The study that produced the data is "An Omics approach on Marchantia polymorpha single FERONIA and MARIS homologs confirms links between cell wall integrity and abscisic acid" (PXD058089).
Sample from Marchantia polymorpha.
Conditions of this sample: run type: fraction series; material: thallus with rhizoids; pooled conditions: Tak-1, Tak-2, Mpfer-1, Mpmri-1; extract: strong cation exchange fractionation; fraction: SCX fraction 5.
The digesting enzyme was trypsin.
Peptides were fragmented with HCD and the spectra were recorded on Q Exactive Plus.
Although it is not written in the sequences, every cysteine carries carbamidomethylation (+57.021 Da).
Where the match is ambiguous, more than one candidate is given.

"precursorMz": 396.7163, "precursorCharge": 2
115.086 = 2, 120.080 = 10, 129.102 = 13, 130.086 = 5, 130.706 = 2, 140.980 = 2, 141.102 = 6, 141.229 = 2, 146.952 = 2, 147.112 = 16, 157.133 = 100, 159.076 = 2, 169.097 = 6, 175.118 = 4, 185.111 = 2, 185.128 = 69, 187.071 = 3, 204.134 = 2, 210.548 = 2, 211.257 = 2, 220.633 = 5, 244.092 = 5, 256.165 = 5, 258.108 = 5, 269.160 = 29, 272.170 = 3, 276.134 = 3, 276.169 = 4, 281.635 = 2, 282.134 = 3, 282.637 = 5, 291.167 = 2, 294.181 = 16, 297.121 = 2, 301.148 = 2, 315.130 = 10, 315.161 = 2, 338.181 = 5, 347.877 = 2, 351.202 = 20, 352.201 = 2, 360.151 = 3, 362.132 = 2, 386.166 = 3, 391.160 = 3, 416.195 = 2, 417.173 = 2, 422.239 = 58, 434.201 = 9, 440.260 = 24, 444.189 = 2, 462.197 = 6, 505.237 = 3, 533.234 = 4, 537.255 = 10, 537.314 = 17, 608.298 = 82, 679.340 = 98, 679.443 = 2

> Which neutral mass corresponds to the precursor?
Using (m/z − 1.00728) × 2, the mass is 791.418 Da.

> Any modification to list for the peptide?
No reportable modification.

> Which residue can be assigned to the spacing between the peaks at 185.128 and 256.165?
Subtraction gives 71.037, which matches the residue mass of alanine (A) (71.037).

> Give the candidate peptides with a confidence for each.
LAADAGFK (confidence 99%)

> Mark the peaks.
147.112: y1; 294.181: y2; 351.202: y3; 422.239: y4; 608.298: y6; 679.340: y7; 185.128: b2; 256.165: b3; 129.102: y1-H2O; 130.086: y1-NH3; 276.169: y2-H2O; 157.133: a2; 159.076: internal AD-CO; 187.071: internal AD; 244.092: internal DAG; 258.108: internal AAD; 276.134: internal AGF; 315.130: internal ADAG; 391.160: internal DAGF; 120.080: imm(F)

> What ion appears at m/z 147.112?
Identity of m/z 147.112: y1 - the last residue (K), charge 1+.

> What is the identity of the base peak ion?
The ion at m/z 157.133 is a2, corresponding to the first 2 residues (LA), charge 1+, minus CO.

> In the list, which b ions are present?
b2 and b3.